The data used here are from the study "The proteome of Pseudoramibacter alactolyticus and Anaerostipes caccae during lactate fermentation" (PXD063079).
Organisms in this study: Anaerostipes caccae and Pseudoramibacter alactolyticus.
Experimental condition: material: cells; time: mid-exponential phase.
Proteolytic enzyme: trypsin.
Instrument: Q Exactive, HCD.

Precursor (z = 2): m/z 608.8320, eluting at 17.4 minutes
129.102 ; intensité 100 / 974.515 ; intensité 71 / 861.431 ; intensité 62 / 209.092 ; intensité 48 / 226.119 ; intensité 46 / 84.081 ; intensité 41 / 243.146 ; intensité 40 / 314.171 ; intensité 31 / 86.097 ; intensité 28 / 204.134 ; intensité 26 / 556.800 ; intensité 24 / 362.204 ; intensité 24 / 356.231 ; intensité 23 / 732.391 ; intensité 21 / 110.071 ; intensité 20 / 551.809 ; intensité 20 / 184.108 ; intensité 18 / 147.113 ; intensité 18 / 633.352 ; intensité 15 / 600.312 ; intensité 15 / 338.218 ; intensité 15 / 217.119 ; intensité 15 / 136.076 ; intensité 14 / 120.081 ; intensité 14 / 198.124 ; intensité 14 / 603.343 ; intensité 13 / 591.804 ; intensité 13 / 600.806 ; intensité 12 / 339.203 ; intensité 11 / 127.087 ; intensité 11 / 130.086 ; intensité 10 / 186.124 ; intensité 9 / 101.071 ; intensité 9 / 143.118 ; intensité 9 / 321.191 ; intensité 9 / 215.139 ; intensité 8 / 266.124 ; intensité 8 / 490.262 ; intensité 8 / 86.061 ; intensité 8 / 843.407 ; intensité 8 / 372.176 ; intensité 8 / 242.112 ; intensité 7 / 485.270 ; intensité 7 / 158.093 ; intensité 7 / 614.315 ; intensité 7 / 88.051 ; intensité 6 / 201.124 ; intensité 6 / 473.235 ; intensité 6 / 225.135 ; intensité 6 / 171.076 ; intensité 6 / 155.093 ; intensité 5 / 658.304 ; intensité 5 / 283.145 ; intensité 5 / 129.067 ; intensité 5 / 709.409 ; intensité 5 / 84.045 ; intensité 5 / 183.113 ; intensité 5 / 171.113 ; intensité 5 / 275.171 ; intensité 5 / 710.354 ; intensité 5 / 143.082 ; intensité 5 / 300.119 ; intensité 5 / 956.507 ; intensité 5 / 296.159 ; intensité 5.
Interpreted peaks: 147.113 y1, 204.134 y2, 275.171 y3, 362.204 y4, 490.262 y5, 603.343 y6, 732.391 y7, 861.431 y8, 974.515 y9, 551.809 y10++, 243.146 b2, 356.231 b3, 485.270 b4, 614.315 b5, 129.102 y1-H2O, 130.086 y1-NH3, 186.124 y2-H2O, 473.235 y5-NH3, 956.507 y9-H2O, 225.135 b2-H2O, 226.119 b2-NH3, 338.218 b3-H2O, 339.203 b3-NH3, 600.312 parent-NH3++, 129.067 internal AG, 372.176 internal LEE, 84.045 immonium E-H2O, 84.081 immonium K-NH3, 86.097 immonium L/I, 101.071 immonium Q
Rank 1: NKLEELQSAGK [0.99]
Mods: none | Precursor mass error: +2.9 ppm | Intensity explained: 63% | Bonds covered: 10 of 10 | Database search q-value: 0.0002 | Taxon: Anaerostipes caccae | Precursor neutral mass: 1215.649 Da | Order not shown by the fragments: none